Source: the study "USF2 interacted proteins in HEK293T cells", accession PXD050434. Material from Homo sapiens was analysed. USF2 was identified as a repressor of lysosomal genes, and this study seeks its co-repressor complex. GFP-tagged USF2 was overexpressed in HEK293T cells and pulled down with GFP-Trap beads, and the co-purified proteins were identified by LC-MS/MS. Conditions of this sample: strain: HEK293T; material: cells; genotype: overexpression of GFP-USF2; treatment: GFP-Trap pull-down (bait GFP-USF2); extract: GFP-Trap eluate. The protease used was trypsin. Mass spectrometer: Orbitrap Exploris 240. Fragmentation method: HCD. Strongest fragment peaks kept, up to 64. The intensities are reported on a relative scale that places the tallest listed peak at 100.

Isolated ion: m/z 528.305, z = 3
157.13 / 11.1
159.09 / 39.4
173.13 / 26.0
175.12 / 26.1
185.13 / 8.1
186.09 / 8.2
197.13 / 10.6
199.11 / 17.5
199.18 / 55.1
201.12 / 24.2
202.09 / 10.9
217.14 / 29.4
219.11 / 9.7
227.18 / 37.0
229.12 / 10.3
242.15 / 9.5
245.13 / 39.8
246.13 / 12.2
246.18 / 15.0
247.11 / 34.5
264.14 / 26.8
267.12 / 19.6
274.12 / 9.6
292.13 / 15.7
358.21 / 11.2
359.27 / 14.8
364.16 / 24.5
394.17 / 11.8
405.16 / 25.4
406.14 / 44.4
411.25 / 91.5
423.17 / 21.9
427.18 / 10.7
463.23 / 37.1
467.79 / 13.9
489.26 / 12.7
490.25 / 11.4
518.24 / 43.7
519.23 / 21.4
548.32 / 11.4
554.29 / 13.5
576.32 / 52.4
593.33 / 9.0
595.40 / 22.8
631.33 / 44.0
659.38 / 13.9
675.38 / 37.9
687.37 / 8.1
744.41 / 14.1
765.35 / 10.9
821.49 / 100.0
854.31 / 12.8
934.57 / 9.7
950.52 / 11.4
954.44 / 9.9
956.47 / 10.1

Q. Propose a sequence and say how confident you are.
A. QYMLLLPEHVLVK (prob. 99%)

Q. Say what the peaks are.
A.
* 199.18 = internal LL-CO
* 217.14 = internal ML-CO
* 227.18 = internal LL
* 245.13 = internal ML
* 246.18 = y2
* 264.14 = a2
* 274.12 = b2-H2O
* 292.13 = b2
* 358.21 = internal MLL
* 359.27 = y3
* 364.16 = internal PEH
* 405.16 = b3-H2O
* 406.14 = b3-NH3
* 411.25 = y7++
* 423.17 = b3
* 463.23 = internal PEHV
* 467.79 = y8++
* 518.24 = b4-H2O
* 554.29 = b9-H2O++
* 576.32 = internal PEHVL
* 595.40 = y5
* 631.33 = b5-H2O
* 675.38 = internal PEHVLV
* 744.41 = b6-H2O
* 821.49 = y7
* 934.57 = y8

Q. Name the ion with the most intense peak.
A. m/z 821.49 is y7: the last 7 residues (PEHVLVK), charge 1+.

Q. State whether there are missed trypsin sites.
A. No, none.